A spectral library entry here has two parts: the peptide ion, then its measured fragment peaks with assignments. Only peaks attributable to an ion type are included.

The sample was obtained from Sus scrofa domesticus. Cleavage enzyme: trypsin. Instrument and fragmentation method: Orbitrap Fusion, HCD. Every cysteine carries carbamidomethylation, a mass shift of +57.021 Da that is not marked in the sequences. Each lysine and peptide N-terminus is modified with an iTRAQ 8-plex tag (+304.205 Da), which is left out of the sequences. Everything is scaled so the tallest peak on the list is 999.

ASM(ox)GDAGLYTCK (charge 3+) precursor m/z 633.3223
133.043,84 <immonium C(cam)>
136.076,999 <immonium Y>
306.176,126 <y(2)^2>
376.245,535 <b(1)>
445.266,137 <b(2)-H2O>
451.314,613 <y(1)>
463.278,172 <b(2)>
610.318,82 <b(3)>
611.344,522 <y(2)>
712.392,469 <y(3)>
718.361,185 <b(5)-CH4SO>
782.360,319 <b(5)>
846.421,446 <b(7)-CH4SO>
853.399,136 <b(6)>
857.451,96 <y(4)-H2O>
875.456,252 <y(4)>
910.419,871 <b(7)>
959.509,164 <b(8)-CH4SO>
995.510,139 <a(8)>
1023.499,244 <b(8)>
Reliability: 0.99

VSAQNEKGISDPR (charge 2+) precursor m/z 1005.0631
112.087,11 <immonium R-NH3>
158.092,12 <y(1)-NH3>
175.119,125 <y(1)>
254.161,33 <y(2)-H2O>
255.144,39 <y(2)-NH3>
272.172,999 <y(2)>
376.282,17 <a(1)>
404.276,99 <b(1)>
491.308,25 <b(2)>
562.341,14 <b(3)>
644.333,11 <y(6)>
690.407,19 <b(4)>
787.425,11 <b(5)-NH3>
804.447,17 <b(5)>
933.493,26 <b(6)>
996.543,13 <parent-NH3^2>
1365.773,12 <b(7)>
1518.779,12 <y(11)>
1605.836,17 <y(12)>
1737.938,97 <b(11)>
Reliability: 0.99

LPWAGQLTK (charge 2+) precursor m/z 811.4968
355.175,75 <internal PWA>
390.297,230 <a(1)>
418.292,999 <b(1)>
451.313,474 <y(1)>
540.257,61 <internal PWAGQ>
552.363,172 <y(2)>
665.448,108 <y(3)>
850.527,129 <y(5)>
921.566,131 <y(6)>
1204.700,296 <y(8)>
Reliability: 0.99

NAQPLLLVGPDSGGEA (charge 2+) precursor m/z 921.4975
127.087,65 <internal GP-CO>
155.082,75 <internal GP>
183.150,47 <internal PL-CO>
187.072,73 <internal GE>
201.087,77 <y(2)-H2O>
202.081,40 <internal SGG>
211.144,41 <internal PL>
213.087,138 <internal PD>
244.093,52 <internal GGE>
270.108,168 <internal GPD>
282.108,46 <internal PDS-H2O>
300.119,123 <internal PDS>
324.228,69 <internal PLL>
331.125,77 <internal SGGE>
357.140,123 <internal GPDS>
414.162,78 <internal PDSGG>
419.250,260 <b(1)>
420.171,41 <y(5)>
437.312,33 <internal PLLL>
462.294,82 <a(2)>
490.288,311 <b(2)>
543.204,63 <internal PDSGGE>
590.352,138 <a(3)>
601.321,51 <b(3)-NH3>
614.242,41 <y(7)-H2O>
618.346,999 <b(3)>
632.252,138 <y(7)>
671.264,61 <y(8)-H2O>
689.274,209 <y(8)>
715.399,78 <b(4)>
800.490,99 <a(5)>
811.459,31 <b(5)-NH3>
828.484,385 <b(5)>
913.574,116 <a(6)>
924.542,36 <b(6)-NH3>
941.568,467 <b(6)>
1054.652,326 <b(7)>
1153.719,106 <b(8)>
1210.742,34 <b(9)>
Reliability: 0.99